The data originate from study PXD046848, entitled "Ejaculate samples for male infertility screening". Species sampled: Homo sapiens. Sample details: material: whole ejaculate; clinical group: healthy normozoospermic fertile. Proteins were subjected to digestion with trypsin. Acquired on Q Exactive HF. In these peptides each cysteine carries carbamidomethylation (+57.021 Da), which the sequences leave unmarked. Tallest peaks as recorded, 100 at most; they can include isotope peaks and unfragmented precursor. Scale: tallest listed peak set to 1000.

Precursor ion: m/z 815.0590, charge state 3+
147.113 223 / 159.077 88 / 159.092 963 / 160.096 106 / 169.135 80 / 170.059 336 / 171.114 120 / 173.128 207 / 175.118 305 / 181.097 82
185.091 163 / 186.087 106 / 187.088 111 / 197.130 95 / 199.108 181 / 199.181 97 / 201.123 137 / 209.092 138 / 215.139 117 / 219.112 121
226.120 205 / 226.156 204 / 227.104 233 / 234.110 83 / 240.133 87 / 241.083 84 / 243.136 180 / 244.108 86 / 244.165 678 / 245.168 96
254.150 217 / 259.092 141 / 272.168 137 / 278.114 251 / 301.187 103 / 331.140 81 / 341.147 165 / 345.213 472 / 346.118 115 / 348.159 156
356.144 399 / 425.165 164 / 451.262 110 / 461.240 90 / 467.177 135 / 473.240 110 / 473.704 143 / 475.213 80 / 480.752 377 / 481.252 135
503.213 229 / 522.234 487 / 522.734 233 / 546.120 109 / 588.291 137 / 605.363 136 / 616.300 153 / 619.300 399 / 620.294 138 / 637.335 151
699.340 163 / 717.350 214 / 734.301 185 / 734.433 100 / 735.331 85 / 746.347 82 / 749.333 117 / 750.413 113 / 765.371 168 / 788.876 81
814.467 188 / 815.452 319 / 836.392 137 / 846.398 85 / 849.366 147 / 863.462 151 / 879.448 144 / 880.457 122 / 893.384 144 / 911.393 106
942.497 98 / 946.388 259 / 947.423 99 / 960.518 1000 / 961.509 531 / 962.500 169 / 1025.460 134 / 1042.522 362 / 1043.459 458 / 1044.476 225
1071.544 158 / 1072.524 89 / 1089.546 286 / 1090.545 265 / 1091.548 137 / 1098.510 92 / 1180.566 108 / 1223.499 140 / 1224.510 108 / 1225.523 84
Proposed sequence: LGTTCYASGWGSIEPEEFLTPK
How sure: probable
Elemental formula: C110H163N25O36S; Cleavages seen: 9 of 21; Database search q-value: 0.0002; Specificity: one end was not made by the enzyme; Residues the ladder does not order: L1-G2, T3-G9, W10-I13, F18-L19
Assigned peaks:
147.113 y1
244.165 y2
345.213 y3
605.363 y5
863.462 y7
960.518 y8
480.752 y8^2
1089.546 y9
171.114 b2
911.393 b9
226.156 y2-H2O
942.497 y8-H2O
1071.544 y9-H2O
1072.524 y9-NH3
254.150 b3-H2O
749.333 b7-H2O
893.384 b9-H2O
1223.499 b12-H2O
331.140 internal SGW
356.144 internal EPE
503.213 internal PEEF
616.300 internal PEEFL
159.092 imm. W
160.096 imm. W isotope
245.168 y2 isotope
481.252 y8^2 isotope
1090.545 y9 isotope
1091.548 y9 2nd isotope
1224.510 b12-H2O isotope
1225.523 b12-H2O 2nd isotope